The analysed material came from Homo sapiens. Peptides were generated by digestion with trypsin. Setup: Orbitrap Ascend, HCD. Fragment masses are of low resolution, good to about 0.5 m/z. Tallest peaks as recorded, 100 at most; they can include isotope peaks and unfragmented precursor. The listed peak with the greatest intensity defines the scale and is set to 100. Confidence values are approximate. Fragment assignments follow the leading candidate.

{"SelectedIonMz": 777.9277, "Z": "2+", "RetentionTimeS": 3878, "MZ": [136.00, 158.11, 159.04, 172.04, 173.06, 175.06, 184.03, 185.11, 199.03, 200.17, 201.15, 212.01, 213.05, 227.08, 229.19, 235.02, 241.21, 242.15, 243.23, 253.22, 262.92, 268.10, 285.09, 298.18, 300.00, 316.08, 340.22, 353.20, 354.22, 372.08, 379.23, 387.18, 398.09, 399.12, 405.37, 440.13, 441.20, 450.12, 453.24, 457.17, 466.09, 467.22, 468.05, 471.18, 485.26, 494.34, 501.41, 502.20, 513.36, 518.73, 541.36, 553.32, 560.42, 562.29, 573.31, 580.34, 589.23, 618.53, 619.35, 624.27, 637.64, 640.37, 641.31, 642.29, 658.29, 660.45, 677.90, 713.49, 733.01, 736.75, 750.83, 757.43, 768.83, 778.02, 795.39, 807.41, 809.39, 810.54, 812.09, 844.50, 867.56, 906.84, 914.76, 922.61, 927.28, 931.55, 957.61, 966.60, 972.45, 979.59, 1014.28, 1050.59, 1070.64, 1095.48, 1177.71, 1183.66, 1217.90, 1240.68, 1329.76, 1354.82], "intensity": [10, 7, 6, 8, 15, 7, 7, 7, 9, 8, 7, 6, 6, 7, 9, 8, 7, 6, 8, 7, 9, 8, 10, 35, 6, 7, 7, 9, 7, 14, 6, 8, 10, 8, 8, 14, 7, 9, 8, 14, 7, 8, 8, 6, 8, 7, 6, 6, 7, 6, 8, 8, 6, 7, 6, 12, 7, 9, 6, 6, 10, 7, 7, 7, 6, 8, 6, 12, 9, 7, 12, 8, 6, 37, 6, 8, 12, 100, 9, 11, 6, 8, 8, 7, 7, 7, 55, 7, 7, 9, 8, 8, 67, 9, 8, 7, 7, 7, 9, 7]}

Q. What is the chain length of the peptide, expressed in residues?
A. A total of 15 residues.

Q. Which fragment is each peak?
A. y_7 713.49, y_8 +P 810.54, y_9 +F 957.61, y_10 +L 1070.64, y_11 +I 1183.66, y_13 +NG 1354.82, y_13 2+ 677.90, b_2 +SI 201.15, b_5 +NGI 485.26, y_4-H2O 494.34, b_6-H2O 580.34, a_2 173.06, b_3-NH3 or y_2 298.18

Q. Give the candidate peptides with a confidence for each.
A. SINGILFPGGSVDLR(+10) (near certain)

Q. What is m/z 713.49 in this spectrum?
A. Peak at m/z 713.49, assigned y_7: the last 7 residues (GGSVDLR), charge 1+.